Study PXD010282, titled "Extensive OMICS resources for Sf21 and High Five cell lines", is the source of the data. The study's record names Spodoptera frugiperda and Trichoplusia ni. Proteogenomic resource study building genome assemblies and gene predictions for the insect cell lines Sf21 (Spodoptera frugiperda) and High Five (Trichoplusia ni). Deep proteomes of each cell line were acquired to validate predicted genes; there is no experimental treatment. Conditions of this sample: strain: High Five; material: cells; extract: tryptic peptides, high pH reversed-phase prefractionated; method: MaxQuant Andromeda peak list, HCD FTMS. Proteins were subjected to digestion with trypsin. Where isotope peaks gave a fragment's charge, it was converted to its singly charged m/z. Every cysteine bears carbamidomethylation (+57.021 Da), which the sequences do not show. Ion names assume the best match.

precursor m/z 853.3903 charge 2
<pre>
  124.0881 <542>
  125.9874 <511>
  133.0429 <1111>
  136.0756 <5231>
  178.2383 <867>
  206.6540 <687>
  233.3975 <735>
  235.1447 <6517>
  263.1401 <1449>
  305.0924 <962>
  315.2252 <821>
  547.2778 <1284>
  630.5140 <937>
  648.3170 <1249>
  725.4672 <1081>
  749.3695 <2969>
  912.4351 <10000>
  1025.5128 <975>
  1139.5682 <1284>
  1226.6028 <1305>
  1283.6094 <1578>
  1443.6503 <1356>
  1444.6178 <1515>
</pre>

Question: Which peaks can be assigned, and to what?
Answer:
  547.2778 y5
  648.3170 y6 +T
  749.3695 y7 +T
  912.4351 y8 +Y
  1025.5128 y9 +I
  1139.5682 y10 +N
  1226.6028 y11 +S
  1283.6094 y12 +G
  1443.6503 y13 +C
  263.1401 b2 +YV
  235.1447 a2
  305.0924 int(CGS)
  133.0429 C(cam) immonium
  136.0756 Y immonium

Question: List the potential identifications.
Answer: YVCGSNIYTTGEDVK (confidence 0.99)

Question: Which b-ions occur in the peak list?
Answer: b2.

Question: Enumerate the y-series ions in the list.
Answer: y5, y6, y7, y8, y9, y10, y11, y12 and y13.

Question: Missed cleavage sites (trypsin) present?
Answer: Count: 0.